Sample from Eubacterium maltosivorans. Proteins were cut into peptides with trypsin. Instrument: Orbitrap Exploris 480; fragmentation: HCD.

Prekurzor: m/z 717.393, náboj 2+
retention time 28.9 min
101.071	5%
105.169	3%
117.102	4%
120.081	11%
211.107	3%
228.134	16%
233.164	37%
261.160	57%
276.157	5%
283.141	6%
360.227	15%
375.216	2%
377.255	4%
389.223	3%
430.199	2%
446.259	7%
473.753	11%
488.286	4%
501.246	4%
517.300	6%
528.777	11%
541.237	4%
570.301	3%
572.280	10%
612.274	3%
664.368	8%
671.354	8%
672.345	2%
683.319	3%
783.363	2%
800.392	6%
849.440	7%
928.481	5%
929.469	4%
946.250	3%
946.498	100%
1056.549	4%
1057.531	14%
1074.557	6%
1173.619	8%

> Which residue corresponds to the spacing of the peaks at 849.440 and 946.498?
The distance between the peaks is 97.058, which fits the residue mass of proline (P), 97.053.

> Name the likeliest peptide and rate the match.
1. FLVQPGQFAAVEK (confidence 99%)

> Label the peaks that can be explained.
y2 (276.157) | y4 (446.259) | y5 (517.300) | y6 (664.368) | y8 (849.440) | y9 (946.498) | y9^2 (473.753) | y10 (1074.557) | y11 (1173.619) | b2 (261.160) | b3 (360.227) | b4 (488.286) | y9-H2O (928.481) | y9-NH3 (929.469) | y10-H2O (1056.549) | y10-NH3 (1057.531) | y10-H2O^2 (528.777) | a2 (233.164) | VQ internal (228.134) | QPG internal (283.141) | PGQFA internal (501.246) | PGQFAA internal (572.280) | imm(Q) (101.071) | imm(F) (120.081)

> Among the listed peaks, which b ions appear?
b2, b3 and b4.

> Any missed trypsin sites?
No, none.

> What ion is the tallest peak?
m/z 946.498 is assigned as y9, that is, the last 9 residues (PGQFAAVEK), charge 1+.